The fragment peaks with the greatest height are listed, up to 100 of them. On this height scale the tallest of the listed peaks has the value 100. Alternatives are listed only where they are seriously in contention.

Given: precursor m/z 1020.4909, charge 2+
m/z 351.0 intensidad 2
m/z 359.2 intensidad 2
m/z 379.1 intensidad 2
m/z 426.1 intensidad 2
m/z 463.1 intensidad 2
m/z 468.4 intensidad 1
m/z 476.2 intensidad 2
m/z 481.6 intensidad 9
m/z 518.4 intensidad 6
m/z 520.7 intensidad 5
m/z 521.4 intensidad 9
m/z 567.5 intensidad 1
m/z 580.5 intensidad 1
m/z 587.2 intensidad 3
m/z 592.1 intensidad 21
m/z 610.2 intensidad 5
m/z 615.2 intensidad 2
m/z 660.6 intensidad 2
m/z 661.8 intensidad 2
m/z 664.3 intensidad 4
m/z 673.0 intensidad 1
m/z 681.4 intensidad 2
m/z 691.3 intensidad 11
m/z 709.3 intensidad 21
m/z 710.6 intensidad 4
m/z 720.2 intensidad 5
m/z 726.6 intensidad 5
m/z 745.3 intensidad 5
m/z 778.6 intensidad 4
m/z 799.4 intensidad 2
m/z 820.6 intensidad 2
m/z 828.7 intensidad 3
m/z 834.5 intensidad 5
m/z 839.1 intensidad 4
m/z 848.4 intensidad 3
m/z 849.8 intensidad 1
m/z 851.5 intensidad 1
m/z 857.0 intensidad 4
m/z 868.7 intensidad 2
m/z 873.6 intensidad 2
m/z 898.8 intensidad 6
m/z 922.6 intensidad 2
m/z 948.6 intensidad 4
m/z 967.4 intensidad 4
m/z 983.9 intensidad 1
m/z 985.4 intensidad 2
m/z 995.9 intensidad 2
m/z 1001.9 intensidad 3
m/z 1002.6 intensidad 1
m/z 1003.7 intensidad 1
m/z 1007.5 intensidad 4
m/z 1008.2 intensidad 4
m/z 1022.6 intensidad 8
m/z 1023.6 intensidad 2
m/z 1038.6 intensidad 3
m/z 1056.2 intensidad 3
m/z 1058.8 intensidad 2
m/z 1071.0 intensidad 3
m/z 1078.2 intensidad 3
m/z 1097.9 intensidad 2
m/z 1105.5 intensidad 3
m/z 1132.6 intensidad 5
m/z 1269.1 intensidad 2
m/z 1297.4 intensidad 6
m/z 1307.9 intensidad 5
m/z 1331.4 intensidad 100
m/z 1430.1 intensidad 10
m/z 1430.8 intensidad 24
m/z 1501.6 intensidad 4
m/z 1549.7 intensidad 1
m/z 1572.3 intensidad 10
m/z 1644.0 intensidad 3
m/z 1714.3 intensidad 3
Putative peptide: EPVAAAAVPEASVDEAGEEAK (firm, 99%)
Modifications: none
Chemical formula: C86H138N22O35
Intensity explained: 54%
Protein match: Biotin carboxyl carrier protein of acetyl-CoA carboxylase (accB, A0A4P9C5S3)
Ions assigned: 476.2: y4; 521.4: b6-18; 587.2: y6-17; 592.1: b7-18; 610.2: b7; 681.4: a8; 691.3: b8-18; 709.3: b8; 848.4: y8; 1105.5: y11; 1331.4: y13; 1430.8: y14; 1501.6: y15; 1572.3: y16

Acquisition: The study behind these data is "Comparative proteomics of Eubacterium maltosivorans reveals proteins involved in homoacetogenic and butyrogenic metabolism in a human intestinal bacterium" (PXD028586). The biological source of the sample is Eubacterium maltosivorans. Proteolytic enzyme: trypsin. Note that the data were acquired on LTQ Orbitrap with CID fragmentation. Expect fragment mass errors of up to 0.5 m/z.